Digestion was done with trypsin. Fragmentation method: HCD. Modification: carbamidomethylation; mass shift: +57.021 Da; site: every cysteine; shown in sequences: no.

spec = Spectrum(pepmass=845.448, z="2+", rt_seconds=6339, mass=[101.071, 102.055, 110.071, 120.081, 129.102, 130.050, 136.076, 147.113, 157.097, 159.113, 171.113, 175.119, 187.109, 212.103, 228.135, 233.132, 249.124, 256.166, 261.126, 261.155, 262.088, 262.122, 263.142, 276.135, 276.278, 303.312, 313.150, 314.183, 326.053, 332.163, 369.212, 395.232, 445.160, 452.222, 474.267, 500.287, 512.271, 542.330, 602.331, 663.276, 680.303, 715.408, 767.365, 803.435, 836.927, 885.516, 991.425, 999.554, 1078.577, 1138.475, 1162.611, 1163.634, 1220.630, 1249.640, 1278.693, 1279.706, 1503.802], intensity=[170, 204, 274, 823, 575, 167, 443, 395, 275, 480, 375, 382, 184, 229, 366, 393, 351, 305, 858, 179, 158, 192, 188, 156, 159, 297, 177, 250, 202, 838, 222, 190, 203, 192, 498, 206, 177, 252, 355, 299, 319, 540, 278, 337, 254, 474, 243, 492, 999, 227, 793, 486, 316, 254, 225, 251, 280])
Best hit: SVGGGGLYNGIIQGLER, 99%
Mods: none
Formula: C73H120N22O24
Calculated mass: 1688.8846 Da
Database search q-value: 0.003
Termini: one end was not made by the enzyme
Residues whose order the peaks leave open: S1-V2, G3-L7, G10-I11, G14-E16
Peak identities: 175.119 -> y1 +R | 474.267 -> y4 +GLE | 602.331 -> y5 +Q | 715.408 -> y6 +I | 885.516 -> y8 +GI | 999.554 -> y9 +N | 500.287 -> y9^2 | 1162.611 -> y10 +Y | 1503.802 -> y15 | 187.109 -> b2 +SV | 159.113 -> a2 | 836.927 -> precursor-NH3^2 | 228.135 -> internal-GGL | 101.071 -> immonium Q | 102.055 -> immonium E | 136.076 -> immonium Y